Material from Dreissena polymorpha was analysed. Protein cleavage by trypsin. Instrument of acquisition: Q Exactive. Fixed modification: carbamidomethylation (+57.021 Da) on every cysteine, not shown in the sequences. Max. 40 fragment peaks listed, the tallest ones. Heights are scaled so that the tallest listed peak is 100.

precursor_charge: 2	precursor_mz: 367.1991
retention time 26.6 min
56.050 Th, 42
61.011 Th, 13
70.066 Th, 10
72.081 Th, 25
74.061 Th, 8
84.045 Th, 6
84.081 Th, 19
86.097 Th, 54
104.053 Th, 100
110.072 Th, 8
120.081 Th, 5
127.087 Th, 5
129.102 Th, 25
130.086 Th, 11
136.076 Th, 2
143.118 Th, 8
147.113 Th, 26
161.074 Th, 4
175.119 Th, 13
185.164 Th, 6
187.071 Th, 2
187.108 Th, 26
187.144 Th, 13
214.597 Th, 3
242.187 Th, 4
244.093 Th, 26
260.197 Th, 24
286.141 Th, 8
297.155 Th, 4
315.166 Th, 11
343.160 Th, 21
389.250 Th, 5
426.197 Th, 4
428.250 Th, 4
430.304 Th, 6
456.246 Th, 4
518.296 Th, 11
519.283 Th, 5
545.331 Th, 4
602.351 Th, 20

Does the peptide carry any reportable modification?
Modifications to report: none.

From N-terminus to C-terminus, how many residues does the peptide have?
A total of 7 residues.

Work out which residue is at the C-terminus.
It is lysine (K).

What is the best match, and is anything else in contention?
MGDAVIK - firm

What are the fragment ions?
[(147.113, "y1+"), (260.197, "y2+"), (430.304, "y4+"), (545.331, "y5+"), (602.351, "y6+"), (129.102, "y1-H2O+"), (130.086, "y1-NH3+"), (242.187, "y2-H2O+"), (161.074, "a2+"), (187.071, "int. DA"), (244.093, "int. GDA"), (286.141, "int. DAV"), (343.160, "int. GDAV"), (72.081, "Imm-V"), (84.081, "Imm-K-NH3"), (86.097, "Imm-L/I"), (104.053, "Imm-M")]

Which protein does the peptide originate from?
PDZ and LIM domain protein Zasp (DPMN_030916, A0A9D4RGT9), residues 278 to 284.

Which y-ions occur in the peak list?
y1, y2, y4, y5 and y6.

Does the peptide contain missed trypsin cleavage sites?
No.

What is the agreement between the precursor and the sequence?
The computed m/z is 367.1993; the error is therefore -0.5 ppm.